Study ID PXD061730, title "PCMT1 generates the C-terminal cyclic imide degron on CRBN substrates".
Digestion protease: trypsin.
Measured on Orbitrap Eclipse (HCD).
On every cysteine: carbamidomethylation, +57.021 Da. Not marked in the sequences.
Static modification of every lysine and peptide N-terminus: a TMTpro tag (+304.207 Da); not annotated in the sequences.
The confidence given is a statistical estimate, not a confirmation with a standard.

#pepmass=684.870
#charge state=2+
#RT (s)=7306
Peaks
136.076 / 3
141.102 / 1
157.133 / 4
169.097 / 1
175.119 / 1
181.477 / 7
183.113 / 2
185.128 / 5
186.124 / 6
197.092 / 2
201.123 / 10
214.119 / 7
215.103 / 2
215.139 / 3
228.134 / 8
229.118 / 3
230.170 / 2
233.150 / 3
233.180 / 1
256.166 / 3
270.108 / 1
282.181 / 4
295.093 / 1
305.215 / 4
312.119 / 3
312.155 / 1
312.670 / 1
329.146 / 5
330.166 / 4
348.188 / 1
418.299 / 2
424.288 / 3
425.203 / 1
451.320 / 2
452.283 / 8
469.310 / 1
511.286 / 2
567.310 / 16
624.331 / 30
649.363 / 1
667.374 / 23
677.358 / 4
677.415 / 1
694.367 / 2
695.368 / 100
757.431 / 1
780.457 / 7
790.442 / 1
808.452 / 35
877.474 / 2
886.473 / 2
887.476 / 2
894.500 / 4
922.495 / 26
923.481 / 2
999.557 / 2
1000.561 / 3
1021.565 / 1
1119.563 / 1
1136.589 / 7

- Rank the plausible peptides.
  FDGALNVDLT - secure

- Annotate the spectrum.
  b4: 695.37
b5: 808.45
b3: 624.33
b6: 922.50
a4: 667.37
b2: 567.31
internal DL-CO: 201.12
internal LN: 228.13
b1: 452.28
internal NV: 214.12
a5: 780.46
b8: 1136.59
internal NV-CO: 186.12
internal AL: 185.13
internal NVD: 329.15
y3-H2O: 330.17
a6: 894.50
b4-H2O: 677.36
internal AL-CO: 157.13
intact tag: 305.22
y2-H2O: 215.14
a1: 424.29
y2: 233.15
internal DL: 229.12
internal VD: 215.10
b7: 1021.57
b8-NH3: 1119.56
b5-H2O: 790.44

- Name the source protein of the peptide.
  Tubulin alpha-1A chain (TUBA1A, Q71U36, Homo sapiens), residues 244 to 253 (other genes whose proteins hold it: 11).

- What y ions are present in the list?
  y2.

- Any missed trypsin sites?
  Zero missed sites.